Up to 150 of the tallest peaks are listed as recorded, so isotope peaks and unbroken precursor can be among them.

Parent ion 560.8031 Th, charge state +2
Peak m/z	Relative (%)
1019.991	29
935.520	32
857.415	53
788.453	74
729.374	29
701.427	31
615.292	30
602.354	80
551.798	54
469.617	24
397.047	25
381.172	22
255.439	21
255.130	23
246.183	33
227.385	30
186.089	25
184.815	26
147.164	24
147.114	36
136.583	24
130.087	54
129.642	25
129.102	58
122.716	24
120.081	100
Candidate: QGFSVNIEVK
Chance of being right: 0.99
Modifications: none | Calculated monoisotopic mass: 1119.5924 Da | Precursor mass error: -0.7 ppm | Intensity explained: 67% | Bond coverage: 6 of 9 | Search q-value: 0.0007 | From protein: Efflux transporter, RND family protein, MFP subunit (SPD_0686, A0A0H2ZLT7) | Position in protein: 311-320 | Organism: Streptococcus pneumoniae | Stretches of unproven order: Q1-G2, N6-E8
Marked peaks:
120.081 immonium F
129.102 y1-18
130.087 y1-17
147.114 y1
186.089 b2
246.183 y2
551.798 prec-18^2+
602.354 y5
615.292 b6-18
701.427 y6
788.453 y7
857.415 b8-18
935.520 y8

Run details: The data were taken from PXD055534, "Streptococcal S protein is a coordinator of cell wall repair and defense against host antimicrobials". Sample source (organism): Streptococcus pneumoniae D39. The study examines how the conserved streptococcal S protein (Ess) coordinates cell wall repair and modification in Streptococcus pneumoniae. Proteins interacting with the S protein were identified by GFP-Trap pull-down of a GFP-Ess fusion strain compared with a strain expressing GFP alone as a negative control, followed by LC-MS/MS. Sample details: strain: D39; material: cell lysate; medium: C+Y medium; time: exponential phase (OD600 0.2); extract: GFP-Trap pull-down. Digested with trypsin. MS/MS acquired on Orbitrap Exploris 480.